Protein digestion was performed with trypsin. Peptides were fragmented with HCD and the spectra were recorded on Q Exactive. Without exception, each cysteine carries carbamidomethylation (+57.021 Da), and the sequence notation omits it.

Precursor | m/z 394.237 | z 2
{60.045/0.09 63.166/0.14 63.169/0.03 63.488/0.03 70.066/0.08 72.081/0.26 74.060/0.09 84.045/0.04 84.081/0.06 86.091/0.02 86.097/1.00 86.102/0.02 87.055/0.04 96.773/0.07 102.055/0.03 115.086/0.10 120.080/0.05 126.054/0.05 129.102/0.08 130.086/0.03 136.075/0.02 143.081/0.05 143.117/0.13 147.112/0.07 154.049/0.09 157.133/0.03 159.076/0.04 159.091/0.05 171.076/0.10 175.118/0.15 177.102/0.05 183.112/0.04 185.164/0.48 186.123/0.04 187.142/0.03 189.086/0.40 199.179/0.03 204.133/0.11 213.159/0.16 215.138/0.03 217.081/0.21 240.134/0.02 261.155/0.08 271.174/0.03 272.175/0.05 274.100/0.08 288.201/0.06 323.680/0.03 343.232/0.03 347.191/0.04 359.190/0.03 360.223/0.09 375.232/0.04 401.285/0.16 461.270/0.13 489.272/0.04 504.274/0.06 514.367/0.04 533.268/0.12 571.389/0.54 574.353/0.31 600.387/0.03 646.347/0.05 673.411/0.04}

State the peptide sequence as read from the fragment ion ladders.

The 2+ precursor ion, m/z 394.237, has neutral mass 786.459 Da.

Series: y; read from: C-terminus; start: water plus a proton (19.018):
y1 175.118: +156.100 = R
y2 288.201: +113.083 = L/I
y3 401.285: +113.084 = L/I
y4 514.367: +113.082 = L/I
y5 571.389: +57.022 = G
From the last y ion to the whole peptide (MH+): 216.08 = a mass that would fit D + T, or E + S

For the b series, read from the N-terminus and start from a proton (1.007):
b2 217.081: +216.074 = a mass that would fit D + T, or E + S
b3 274.100: +57.019 = G

These steps get as far as [gap 216.074]GLLLR, leaving the gaps open. Read L as L or I.

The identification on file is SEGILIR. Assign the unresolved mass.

SE weighs 216.075, for the gap of 216.074.
Calculated mass 786.460 Da; observed 786.459 Da.

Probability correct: 0.99
Explained peaks:
60.05 → a1
84.05 → immonium E-18
86.10 → immonium L/I
102.06 → immonium E
175.12 → y1
189.09 → a2
217.08 → b2
271.17 → y2-17
274.10 → b3
288.20 → y2
401.29 → y3
514.37 → y4
571.39 → y5